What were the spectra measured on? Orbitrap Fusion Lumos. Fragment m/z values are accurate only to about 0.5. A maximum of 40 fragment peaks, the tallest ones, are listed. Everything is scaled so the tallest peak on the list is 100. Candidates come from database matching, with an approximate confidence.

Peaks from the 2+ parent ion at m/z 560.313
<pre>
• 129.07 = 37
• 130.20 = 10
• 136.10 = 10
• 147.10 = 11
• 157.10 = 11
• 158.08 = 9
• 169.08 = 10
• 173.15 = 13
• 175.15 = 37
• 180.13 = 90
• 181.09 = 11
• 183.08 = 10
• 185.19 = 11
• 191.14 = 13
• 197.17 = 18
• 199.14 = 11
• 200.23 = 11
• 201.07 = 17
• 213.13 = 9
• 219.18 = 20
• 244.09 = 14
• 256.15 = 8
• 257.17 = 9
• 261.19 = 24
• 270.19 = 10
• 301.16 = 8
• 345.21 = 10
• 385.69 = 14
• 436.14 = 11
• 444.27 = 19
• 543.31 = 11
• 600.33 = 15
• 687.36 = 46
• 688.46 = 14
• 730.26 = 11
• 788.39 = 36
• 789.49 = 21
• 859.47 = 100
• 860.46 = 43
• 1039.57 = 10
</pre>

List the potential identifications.
- IM[Oxidation]ATSGVVAVR (99%)

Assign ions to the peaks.
175.15 y1, 345.21 y3, 444.27 y4, 543.31 y5, 600.33 y6, 301.16 y6^2, 687.36 y7, 788.39 y8, 859.47 y9, 261.19 b2, 157.10 y1-18, 256.15 y2-18, 257.17 y2-17, 244.09 b2-17, 688.46 y7 iso1, 789.49 y8 iso1, 860.46 y9 iso1

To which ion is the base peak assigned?
It is y9 at m/z 859.47: the last 9 residues (ATSGVVAVR), charge 1+.